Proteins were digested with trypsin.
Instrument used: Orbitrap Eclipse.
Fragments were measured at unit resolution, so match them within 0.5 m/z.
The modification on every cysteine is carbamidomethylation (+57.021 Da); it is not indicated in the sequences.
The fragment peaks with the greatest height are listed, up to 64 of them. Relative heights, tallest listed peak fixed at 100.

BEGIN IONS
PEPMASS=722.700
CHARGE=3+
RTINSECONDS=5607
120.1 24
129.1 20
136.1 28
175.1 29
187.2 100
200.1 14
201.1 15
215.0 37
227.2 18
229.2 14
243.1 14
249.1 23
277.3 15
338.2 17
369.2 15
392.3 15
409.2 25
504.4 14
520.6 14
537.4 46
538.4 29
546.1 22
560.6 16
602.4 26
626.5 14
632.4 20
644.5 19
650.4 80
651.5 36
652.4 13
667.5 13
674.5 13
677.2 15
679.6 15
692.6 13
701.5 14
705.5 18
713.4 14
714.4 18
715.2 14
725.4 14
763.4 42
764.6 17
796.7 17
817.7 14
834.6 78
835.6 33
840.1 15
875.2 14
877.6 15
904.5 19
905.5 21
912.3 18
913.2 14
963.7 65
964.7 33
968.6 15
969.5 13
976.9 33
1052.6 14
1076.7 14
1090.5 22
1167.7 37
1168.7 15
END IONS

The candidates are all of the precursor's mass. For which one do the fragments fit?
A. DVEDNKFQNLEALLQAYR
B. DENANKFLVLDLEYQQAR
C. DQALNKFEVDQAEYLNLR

Which one? A, DVEDNKFQNLEALLQAYR. Matching the b and y ions to the spectrum gives 17 for A, 4 for B and 4 for C.

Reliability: 99%
Fragment ions: 187.2 -> a2; 650.4 -> y5; 834.6 -> y7; 963.7 -> y8; 537.4 -> y4; 763.4 -> y6; 215.0 -> b2; 651.5 -> y5 isotope; 964.7 -> y8 isotope; 835.6 -> y7 isotope; 976.9 -> y16(2+); 175.1 -> y1; 136.1 -> Y immonium; 602.4 -> b10(2+); 409.2 -> y3; 120.1 -> F immonium; 1090.5 -> b9; 546.1 -> b9(2+); 632.4 -> y5-H2O; 912.3 -> y15(2+); 338.2 -> y2; 764.6 -> y6 isotope; 392.3 -> y3-NH3; 1076.7 -> y9